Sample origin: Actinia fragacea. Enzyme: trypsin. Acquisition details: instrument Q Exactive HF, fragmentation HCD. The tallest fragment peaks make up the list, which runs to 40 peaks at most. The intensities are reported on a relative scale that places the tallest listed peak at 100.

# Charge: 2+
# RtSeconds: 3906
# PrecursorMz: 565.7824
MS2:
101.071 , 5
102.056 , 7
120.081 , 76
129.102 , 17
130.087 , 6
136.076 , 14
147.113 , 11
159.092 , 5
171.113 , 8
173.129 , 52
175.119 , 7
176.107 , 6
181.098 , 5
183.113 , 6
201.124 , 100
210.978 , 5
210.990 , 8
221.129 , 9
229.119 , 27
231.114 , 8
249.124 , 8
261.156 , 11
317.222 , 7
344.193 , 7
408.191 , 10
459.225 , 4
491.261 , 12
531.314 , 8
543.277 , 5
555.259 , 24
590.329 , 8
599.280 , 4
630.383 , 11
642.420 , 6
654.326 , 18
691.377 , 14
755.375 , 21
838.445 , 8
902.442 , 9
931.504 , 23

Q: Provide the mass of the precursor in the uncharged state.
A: 1129.550 Da, i.e. (m/z − 1.00728) × 2.

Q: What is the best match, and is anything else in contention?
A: DLFTVFM[Oxidation]NK [firm, 99%]

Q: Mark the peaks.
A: {"147.113": "y1", "261.156": "y2", "408.191": "y3", "555.259": "y4", "654.326": "y5", "755.375": "y6", "902.442": "y7", "229.119": "b2", "129.102": "y1-H2O", "130.087": "y1-NH3", "344.193": "y3-CH4SO", "491.261": "y4-CH4SO", "590.329": "y5-CH4SO", "691.377": "y6-CH4SO", "838.445": "y7-CH4SO", "459.225": "b4-H2O", "201.124": "a2", "221.129": "internal-FT-CO", "231.114": "internal-FT-H2O", "249.124": "internal-FT", "120.081": "imm(F)"}

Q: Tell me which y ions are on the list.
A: y1, y2, y3, y4, y5, y6 and y7.

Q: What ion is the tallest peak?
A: m/z 201.124 is a2: the first 2 residues (DL), charge 1+, minus CO.